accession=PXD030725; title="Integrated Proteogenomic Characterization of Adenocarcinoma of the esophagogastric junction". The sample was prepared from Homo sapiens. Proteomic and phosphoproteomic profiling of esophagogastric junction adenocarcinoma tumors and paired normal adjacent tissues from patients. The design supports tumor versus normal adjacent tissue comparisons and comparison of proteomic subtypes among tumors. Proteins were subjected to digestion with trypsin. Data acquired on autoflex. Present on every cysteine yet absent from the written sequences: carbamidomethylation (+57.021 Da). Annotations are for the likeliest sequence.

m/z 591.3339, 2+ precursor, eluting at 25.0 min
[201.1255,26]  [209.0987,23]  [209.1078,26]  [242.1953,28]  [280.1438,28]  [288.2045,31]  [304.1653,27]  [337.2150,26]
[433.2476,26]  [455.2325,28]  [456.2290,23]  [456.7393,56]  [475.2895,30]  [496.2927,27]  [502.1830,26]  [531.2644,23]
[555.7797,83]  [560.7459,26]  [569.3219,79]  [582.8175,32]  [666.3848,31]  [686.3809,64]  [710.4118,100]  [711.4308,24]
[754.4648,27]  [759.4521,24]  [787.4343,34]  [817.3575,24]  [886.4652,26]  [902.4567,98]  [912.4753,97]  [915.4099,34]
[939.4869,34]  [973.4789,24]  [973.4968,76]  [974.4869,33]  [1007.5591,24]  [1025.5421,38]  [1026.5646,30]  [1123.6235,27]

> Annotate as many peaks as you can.
mz,ion
242.20,a2
304.17,y2
455.23,y4-NH3
456.74,y8(2+)
496.29,b4
582.82,parent-NH3(2+)
686.38,y6
710.41,b6
912.48,y8
1007.56,b9
1025.54,y9

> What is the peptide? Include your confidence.
* RLPELTPAER [99%]